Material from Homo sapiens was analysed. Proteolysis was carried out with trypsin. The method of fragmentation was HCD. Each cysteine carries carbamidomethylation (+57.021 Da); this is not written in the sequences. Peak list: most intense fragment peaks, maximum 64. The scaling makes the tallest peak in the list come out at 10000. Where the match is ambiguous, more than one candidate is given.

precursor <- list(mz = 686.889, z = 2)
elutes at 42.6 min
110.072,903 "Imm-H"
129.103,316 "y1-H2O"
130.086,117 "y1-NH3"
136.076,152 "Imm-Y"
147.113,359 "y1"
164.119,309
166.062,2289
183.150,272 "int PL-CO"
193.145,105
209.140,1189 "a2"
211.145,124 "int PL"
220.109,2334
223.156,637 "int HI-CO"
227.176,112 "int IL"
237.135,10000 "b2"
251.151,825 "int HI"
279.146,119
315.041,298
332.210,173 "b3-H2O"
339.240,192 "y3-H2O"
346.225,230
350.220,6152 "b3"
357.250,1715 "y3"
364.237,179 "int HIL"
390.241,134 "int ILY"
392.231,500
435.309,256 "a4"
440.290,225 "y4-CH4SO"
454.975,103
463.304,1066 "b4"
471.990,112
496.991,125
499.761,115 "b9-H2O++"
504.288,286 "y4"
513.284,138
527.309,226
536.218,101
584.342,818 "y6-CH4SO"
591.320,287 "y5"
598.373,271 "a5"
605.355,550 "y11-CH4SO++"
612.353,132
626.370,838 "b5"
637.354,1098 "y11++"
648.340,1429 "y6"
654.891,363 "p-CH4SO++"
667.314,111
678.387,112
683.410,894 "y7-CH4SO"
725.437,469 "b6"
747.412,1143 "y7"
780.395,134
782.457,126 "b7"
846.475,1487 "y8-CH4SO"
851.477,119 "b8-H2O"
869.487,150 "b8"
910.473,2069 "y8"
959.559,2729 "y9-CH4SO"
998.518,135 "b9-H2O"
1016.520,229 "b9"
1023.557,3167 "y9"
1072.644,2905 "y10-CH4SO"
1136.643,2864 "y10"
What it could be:
1) VHILYVGSM[Oxidation]PLK, 99%
Modified residues: oxidation on M9 | Elemental formula: C64H105N15O16S | Theoretical neutral mass: 1371.7584 Da | Intensity explained: 87% | Backbone bonds with an ion: 10 of 11 | Source protein: Exosome complex component CSL4 (EXOSC1, Q9Y3B2) | Species: Homo sapiens | Neutral mass: 1371.763 Da